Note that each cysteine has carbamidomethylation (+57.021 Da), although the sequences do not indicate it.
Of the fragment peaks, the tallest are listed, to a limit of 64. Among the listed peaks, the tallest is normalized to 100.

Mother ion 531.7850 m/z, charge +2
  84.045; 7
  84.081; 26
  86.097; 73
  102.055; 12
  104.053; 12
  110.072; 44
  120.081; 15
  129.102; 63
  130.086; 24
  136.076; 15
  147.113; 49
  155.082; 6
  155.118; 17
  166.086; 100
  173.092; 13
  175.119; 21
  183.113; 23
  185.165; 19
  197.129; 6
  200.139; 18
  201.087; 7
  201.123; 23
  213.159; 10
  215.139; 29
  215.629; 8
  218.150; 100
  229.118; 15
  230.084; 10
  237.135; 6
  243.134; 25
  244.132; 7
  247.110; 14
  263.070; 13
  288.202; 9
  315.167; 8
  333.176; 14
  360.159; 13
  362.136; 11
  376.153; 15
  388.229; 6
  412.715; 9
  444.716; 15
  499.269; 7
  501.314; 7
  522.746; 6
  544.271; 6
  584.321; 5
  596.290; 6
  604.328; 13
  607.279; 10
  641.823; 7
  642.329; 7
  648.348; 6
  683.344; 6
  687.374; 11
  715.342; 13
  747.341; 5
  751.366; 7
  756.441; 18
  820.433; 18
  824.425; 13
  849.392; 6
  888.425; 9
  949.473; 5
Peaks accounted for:
| m/z | ion |
|---|---|
| 175.119 | y1 |
| 388.229 | y3 |
| 501.314 | y4 |
| 648.348 | y5 |
| 820.433 | y7 |
| 949.473 | y8 |
| 243.134 | b2 |
| 215.139 | a2 |
| 84.045 | immonium E-H2O |
| 86.097 | immonium L/I |
| 102.055 | immonium E |
| 104.053 | immonium M |
Peptide: LEATM(+15.99)LNVR, 99%
Molecular formula: C44H79N13O15S | Mass error: +1.4 ppm | Intensity explained: 20% | Bonds covered: 6 of 8 | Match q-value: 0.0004 | Protein match: ND11 homolog, NADH dehydrogenase (Ubiquinone) subunit 11 (ND11, D8LJZ5) | Residues: 268-276 | Measured neutral mass: 1061.555 Da | Stretches of unproven order: A3-T4, N7-V8
Looks chimeric with: VM(+15.99)DLMVHM(+15.99)ATVDAK/3 at m/z 531.59, with y1 147.113, y2 218.150, b2 247.110, y3 333.176, b3 362.136, y6 604.328, y7 751.366, y8 888.425

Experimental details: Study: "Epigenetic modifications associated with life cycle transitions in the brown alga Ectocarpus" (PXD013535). The sample material stems from Ectocarpus siliculosus. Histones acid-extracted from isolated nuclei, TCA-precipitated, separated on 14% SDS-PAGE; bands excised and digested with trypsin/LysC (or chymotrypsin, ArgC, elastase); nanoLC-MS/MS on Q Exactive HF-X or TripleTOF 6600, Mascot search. Sample details: strain: Ec32; material: histones from isolated nuclei; extract: acid-extracted histones, SDS-PAGE gel band, protease digest. Enzyme used for proteolysis: trypsin. Fragmentation: HCD; instrument: Q Exactive HF-X.